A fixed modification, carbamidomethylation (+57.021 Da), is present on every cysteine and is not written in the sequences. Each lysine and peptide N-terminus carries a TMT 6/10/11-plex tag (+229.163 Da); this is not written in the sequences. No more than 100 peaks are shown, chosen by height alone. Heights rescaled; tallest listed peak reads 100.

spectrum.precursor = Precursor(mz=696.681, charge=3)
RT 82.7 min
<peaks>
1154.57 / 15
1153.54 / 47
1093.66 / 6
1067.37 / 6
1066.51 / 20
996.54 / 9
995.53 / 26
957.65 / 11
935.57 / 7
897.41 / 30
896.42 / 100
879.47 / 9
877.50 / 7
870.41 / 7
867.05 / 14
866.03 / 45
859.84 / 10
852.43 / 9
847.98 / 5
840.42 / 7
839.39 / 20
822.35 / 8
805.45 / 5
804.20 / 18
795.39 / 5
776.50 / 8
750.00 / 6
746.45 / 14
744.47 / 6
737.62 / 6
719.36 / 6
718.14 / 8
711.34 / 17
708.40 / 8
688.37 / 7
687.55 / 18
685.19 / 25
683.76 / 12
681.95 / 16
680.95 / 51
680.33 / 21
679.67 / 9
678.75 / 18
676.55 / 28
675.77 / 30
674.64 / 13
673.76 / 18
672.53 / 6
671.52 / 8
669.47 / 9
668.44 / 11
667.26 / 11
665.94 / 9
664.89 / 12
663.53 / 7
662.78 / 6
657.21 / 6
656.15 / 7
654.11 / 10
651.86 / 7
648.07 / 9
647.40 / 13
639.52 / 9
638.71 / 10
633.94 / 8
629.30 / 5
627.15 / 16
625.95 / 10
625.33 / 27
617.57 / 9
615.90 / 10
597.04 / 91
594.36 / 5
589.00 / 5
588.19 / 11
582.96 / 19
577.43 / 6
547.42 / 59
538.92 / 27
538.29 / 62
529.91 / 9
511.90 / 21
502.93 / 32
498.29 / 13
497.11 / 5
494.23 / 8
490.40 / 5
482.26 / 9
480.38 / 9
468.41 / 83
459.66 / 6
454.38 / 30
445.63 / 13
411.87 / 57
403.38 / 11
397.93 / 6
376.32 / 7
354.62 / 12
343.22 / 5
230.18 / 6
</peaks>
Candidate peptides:
  LHNNNISAVGQNDFCR (0.99)
Calculated monoisotopic mass: 2087.0170 Da
Matched intensity: 49%
Bond coverage: 15 of 15
Organism: Mus musculus
Specificity: one end was not made by the enzyme
Residues whose order the peaks leave open: none
Fragment matches: 343.22 (b1), 411.87 (b5²⁺), 468.41 (b6²⁺), 480.38 (b2), 482.26 (y3), 498.29 (y8²⁺), 511.90 (b7²⁺), 538.29 (b8-H2O²⁺), 547.42 (b8²⁺), 582.96 (y15³⁺), 594.36 (b3), 597.04 (b9²⁺), 633.94 (y11²⁺), 708.40 (b4), 711.34 (y5), 746.45 (b12²⁺), 804.20 (b13²⁺), 822.35 (y6-NH3 or b5), 839.39 (y6), 840.42 (y6 isotope), 877.50 (b14²⁺), 896.42 (y7), 897.41 (y7 isotope), 935.57 (b6), 957.65 (b15²⁺), 995.53 (y8), 996.54 (y8 isotope), 1066.51 (y9), 1067.37 (y9 isotope), 1093.66 (b8), 1153.54 (y10), 1154.57 (y10 isotope)

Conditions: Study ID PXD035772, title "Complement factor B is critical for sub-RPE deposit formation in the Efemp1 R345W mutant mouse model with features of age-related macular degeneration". The origin of the sample is Mus musculus. The proteins underwent trypsin digestion. Which instrument and fragmentation? Orbitrap Fusion Lumos and CID. Expect fragment mass errors of up to 0.5 m/z.